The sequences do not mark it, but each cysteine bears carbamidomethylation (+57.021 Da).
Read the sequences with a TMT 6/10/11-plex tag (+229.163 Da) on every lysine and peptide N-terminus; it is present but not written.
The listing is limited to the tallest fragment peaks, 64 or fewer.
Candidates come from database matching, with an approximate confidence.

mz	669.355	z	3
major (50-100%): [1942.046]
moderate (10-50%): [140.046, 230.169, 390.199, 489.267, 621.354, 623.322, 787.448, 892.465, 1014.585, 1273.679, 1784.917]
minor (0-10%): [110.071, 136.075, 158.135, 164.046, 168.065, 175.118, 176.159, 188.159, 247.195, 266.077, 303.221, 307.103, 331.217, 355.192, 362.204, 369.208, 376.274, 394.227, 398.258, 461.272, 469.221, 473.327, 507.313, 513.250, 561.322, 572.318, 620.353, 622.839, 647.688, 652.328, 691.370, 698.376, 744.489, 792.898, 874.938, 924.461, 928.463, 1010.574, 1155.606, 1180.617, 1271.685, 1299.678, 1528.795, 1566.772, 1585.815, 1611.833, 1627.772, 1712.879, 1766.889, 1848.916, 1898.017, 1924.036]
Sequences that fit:
1. TM[+15.9949]FHTEARPNAEK, 0.90
PTMs: oxidation on M2; Chemical formula: C81[13C]8H142N22[15N]2O26S; Explained intensity: 23%; Cleavages seen: 8 of 12; From protein: VWFA domain-containing protein (NEMVEDRAFT_v1g207953, A7S7E3); Taxon: Nematostella vectensis
Fragment ions: 230.17 -> whole tag, 1014.59 -> y7, 787.45 -> y5, 376.27 -> y1, 331.22 -> b1, 1611.83 -> y12-CH4SO, 303.22 -> a1, 110.07 -> H immonium, 1528.80 -> y11, 928.46 -> b6-CH4SO, 572.32 -> y8^2, 394.23 -> y5^2, 1155.61 -> b8-CH4SO, 622.84 -> y9^2, 698.38 -> b4-CH4SO, 1566.77 -> b12-CH4SO, 561.32 -> b3-CH4SO, 691.37 -> y10^2

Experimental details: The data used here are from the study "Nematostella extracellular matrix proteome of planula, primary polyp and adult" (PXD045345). The sample derives from Nematostella vectensis. Recorded for this sample: material: decellularized mesoglea (extracellular matrix). The proteins had been digested by trypsin. Instrument of acquisition: Q Exactive.